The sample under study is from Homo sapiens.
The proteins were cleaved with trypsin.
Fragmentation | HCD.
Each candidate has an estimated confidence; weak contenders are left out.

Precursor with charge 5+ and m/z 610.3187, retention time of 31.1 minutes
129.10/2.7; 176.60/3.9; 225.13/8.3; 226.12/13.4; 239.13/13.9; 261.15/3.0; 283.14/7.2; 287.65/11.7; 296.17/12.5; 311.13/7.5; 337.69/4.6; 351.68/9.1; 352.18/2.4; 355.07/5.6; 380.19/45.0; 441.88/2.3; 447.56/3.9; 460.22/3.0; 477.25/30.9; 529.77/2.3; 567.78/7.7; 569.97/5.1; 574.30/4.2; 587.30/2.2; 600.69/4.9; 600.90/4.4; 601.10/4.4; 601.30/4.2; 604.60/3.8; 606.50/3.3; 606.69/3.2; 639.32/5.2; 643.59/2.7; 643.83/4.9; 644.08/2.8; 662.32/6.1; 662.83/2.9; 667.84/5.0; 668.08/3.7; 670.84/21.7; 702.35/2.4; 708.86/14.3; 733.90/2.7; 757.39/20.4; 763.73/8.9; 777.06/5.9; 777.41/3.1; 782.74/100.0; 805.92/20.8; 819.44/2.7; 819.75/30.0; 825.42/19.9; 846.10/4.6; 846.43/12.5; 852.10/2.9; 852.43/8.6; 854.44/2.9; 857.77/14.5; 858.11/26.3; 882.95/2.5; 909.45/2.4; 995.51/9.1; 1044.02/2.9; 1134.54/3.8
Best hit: PQGPPPQGGNKPQGPPPPGKPQGPPPQGDNK - 0.90
Theoretical neutral mass: 3046.5373 Da; Precursor mass error: +6.5 ppm; Intensity explained: 63%; Bond coverage: 15 of 30; Source protein: Basic salivary proline-rich protein 2 (PRB2, P02812); Organism: Homo sapiens; Observed mass: 3046.557 Da; Stretches of unproven order: P1-Q2, G9-K11, P12-Q13, P18-K20, P21-D29, N30-K31
Peak assignments: 261.15 y2, 567.78 y11++, 708.86 y14++, 757.39 y15++, 805.92 y16++, 854.44 y17++, 569.97 y17+++, 882.95 y18++, 995.51 y20++, 763.73 y23+++, 782.74 y24+++, 825.42 y25+++, 857.77 y26+++, 226.12 b2, 283.14 b3, 380.19 b4, 477.25 b5, 574.30 b6, 702.35 b7, 529.77 b11++, 670.84 b14++, 129.10 y1-H2O, 460.22 b5-NH3, 858.11 y26+++ iso1